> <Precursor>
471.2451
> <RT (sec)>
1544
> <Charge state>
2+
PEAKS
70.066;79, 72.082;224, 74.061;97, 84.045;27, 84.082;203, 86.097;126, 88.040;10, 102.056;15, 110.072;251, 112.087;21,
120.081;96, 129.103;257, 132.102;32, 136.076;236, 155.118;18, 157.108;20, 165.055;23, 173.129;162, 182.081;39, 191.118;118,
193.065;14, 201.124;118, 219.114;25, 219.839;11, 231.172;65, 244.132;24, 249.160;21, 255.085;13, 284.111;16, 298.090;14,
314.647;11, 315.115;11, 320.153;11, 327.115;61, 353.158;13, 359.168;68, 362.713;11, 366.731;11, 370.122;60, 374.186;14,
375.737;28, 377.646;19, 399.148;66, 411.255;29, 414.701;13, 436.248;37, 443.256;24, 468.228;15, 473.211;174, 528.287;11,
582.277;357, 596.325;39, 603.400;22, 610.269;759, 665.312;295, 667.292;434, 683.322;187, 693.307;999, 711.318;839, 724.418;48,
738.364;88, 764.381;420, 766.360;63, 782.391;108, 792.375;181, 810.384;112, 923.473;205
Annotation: 132.10 y1 +L, 231.17 y2 +V, 359.17 b3 +RSD, 473.21 b5 +GG, 610.27 b6 +H, 711.32 b7 +T, 810.38 b8 +V, 693.31 b7-H2O, 792.38 b8-H2O, 582.28 a6, 683.32 a7, 782.39 a8, 173.13 int TV-CO, 201.12 int TV, 353.16 int GGHT, 72.08 imm V, 74.06 imm T, 86.10 imm L/I, 88.04 imm D, 110.07 imm H, 112.09 imm R-NH3
Assignment: RSDGGHTVL
How sure: 99%
Modified residues: none | Calculated mass: 940.4726 Da | Precursor error: +3.2 ppm | Intensity explained: 60% | Bonds covered: 5 of 8 | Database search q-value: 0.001 | Protein: Serine/threonine-protein kinase Nek2 (NEK2, P51955) | Residues: 130-138 | Residues whose order the peaks leave open: R1-D3
Likely interfering peptide: AFKKKFAC (2+, m/z 471.77): 193.07 y2, 219.11 b2, 468.23 y4, 596.33 y5, 603.40 b5, 724.42 y6

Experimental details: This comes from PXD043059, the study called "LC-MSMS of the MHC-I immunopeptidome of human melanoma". Origin (species): Homo sapiens. Sample details: extract: MHC class I immunoprecipitated peptides. The peptides were analyzed without enzymatic digestion. The experiment used orbitrap as its mass spectrometer.